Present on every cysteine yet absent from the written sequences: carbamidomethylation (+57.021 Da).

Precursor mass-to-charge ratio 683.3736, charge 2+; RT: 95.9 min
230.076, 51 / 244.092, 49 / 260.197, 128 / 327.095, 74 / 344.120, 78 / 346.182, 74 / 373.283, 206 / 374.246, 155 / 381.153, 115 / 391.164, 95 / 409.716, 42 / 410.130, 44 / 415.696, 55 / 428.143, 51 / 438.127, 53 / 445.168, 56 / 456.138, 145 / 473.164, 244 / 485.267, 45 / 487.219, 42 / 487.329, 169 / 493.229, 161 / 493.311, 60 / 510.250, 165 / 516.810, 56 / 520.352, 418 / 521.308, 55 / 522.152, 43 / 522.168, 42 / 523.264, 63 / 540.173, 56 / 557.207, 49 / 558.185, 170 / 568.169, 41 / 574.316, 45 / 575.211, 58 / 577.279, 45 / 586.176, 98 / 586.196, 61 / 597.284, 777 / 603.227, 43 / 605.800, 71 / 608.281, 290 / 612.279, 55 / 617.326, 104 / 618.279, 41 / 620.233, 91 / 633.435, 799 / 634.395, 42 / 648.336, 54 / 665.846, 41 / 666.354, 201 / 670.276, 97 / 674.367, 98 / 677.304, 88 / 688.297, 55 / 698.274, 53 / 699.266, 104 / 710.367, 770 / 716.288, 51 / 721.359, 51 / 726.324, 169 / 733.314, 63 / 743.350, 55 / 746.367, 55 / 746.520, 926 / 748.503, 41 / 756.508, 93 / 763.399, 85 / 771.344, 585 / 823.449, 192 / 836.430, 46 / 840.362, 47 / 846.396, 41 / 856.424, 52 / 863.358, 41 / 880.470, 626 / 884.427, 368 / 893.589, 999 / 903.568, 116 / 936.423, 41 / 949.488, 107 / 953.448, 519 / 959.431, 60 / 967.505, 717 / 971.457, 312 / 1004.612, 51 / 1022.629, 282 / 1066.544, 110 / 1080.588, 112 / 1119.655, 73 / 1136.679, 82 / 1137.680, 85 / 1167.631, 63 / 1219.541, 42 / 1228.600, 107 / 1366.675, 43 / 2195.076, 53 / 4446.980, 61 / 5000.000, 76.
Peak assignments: y7 = 893.589, y6 = 746.520, y5 = 633.435, y4 = 520.352, y8 = 1022.629, b4 = 473.164, y3 = 373.283, int. LLFL = 487.329, int. FLL = 374.246, b4-NH3 = 456.138, y2 = 260.197, precursor-H2O²⁺ = 674.367, int. NEF = 391.164, b5 = 620.233, y9 M+1 = 1137.680, y9 = 1136.679, b3 = 344.120, b3-NH3 = 327.095, y9-NH3 = 1119.655, b6 = 733.314, a4 = 445.168, b6-NH3 = 716.288, b2 = 230.076, y8-H2O = 1004.612, b7 = 846.396
Interpretation: DNNEFLLFLLK
Confidence: 99%
Other contenders: none found
Elemental formula: C65H100N14O18 | Theoretical neutral mass: 1364.7340 Da | Error: -1.0 ppm | Cleavages seen: 8 of 10 | Precursor neutral mass: 1364.733 Da | Stretches of unproven order: D1-N2, L10-K11
Probably co-isolated: AGHDINYLSISGLLSMFGR [z=3] - b4 = 381.153, y4 = 510.250, y5 = 597.284, b6 = 608.281, y6 = 710.367, b7 = 771.344, y7 = 823.449, y8 = 880.470, b8 = 884.427, y9 = 967.505, b9 = 971.457, y10 = 1080.588, b12 = 1228.600

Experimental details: The sample originates from Adineta vaga. Sample conditions: material: whole animal soluble protein extract. Proteolytic enzyme: trypsin. Instrument of acquisition: timsTOF Pro.